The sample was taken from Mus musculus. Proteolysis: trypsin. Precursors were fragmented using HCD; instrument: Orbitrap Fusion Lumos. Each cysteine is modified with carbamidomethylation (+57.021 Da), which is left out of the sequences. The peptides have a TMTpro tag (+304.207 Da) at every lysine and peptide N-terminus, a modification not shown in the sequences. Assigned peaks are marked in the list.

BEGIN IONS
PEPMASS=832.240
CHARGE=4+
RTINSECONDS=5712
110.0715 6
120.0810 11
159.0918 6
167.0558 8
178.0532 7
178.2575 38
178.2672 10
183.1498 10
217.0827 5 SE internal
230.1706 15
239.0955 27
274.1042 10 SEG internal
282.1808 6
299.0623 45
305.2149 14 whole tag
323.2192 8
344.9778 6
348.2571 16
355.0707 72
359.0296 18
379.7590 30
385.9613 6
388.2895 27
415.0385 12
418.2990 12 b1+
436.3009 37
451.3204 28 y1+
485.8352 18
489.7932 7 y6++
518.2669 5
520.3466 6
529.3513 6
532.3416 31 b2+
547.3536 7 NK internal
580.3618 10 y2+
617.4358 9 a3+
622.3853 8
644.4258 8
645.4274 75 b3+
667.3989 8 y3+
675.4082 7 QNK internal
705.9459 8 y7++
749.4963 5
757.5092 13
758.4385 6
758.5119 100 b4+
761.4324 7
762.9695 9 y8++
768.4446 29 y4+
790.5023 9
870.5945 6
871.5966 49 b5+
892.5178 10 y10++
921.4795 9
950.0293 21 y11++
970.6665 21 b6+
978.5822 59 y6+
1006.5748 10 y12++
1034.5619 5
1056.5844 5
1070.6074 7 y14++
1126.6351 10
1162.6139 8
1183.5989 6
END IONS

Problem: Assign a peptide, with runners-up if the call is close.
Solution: LNIIIVSEGAIDMQNKPITSEK - secure, 99%

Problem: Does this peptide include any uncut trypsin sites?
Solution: Count: 0.

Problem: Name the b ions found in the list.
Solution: b1, b2, b3, b4, b5 and b6.